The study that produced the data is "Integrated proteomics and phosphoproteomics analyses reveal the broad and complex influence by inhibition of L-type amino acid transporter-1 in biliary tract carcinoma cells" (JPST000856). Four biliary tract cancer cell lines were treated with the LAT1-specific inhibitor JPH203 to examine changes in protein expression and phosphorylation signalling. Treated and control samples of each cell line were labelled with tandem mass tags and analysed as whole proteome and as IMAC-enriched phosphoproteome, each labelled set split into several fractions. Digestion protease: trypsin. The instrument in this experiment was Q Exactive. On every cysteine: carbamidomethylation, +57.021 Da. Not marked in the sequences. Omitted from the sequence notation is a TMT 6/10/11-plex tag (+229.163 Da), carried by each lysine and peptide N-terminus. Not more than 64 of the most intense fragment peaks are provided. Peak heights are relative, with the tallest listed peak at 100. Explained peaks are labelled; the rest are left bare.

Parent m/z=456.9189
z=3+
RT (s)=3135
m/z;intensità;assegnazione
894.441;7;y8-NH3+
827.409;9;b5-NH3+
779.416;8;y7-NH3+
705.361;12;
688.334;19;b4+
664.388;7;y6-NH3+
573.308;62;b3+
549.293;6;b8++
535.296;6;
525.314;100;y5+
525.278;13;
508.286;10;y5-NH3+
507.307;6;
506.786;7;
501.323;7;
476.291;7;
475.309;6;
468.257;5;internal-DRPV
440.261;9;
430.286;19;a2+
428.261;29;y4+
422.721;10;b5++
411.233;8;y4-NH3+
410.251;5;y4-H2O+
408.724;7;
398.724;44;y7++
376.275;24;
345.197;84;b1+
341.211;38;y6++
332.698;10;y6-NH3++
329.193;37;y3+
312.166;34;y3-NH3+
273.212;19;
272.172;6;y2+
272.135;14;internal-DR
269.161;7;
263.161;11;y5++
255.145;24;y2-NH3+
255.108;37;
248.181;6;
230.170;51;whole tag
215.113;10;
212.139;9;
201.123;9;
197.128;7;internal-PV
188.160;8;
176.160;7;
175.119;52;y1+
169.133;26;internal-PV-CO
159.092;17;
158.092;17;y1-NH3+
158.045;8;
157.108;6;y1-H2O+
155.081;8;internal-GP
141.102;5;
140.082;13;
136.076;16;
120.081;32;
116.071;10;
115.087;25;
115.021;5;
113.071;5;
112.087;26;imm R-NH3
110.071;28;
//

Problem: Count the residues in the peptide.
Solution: It contains 10 residues.

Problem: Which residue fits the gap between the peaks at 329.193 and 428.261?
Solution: The interval measures 99.068 and matches valine (V), residue mass 99.068.

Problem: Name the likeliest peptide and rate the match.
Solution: DLN[+0.9840]DRPVGPR
Est. probability: 0.99

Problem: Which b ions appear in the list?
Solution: b1, b3, b4, b5 and b8.

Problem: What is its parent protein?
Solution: RNA-binding protein 12B (RBM12B, Q8IXT5), residues 985 to 994.

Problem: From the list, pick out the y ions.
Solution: y1, y2, y3, y4, y5, y6 and y7.